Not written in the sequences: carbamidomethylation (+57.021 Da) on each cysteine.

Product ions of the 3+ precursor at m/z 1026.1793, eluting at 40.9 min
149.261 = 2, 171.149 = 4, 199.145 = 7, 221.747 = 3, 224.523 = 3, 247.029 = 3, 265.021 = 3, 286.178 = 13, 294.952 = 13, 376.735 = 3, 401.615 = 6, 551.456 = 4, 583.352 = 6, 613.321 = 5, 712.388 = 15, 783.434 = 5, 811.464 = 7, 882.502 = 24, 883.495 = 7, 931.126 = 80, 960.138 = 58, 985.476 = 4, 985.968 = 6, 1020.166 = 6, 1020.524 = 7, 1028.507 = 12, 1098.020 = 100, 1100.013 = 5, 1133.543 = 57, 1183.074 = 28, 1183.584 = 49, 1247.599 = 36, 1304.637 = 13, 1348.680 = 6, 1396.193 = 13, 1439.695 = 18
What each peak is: [(985.476, "y19(2+)"), (1098.020, "y22(2+)"), (1133.543, "y23(2+)"), (1183.074, "y24(2+)"), (1247.599, "y25(2+)"), (1396.193, "y28(2+)"), (931.126, "y28(3+)"), (1439.695, "y29(2+)"), (960.138, "y29(3+)"), (199.145, "b2"), (286.178, "b3"), (583.352, "b6"), (712.388, "b7"), (811.464, "b8"), (882.502, "b9"), (171.149, "a2"), (1020.166, "precursor-H2O(3+)"), (1183.584, "y24(2+)+i")]
Best match: VVSPSLEVAPGAGQGASSSRPDPEPLEEGTR
Certainty: low, 60%
Other possibilities: -
Neutral mass: 3075.516 Da

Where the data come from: The sample was prepared from Homo sapiens. Fragmentation type: HCD.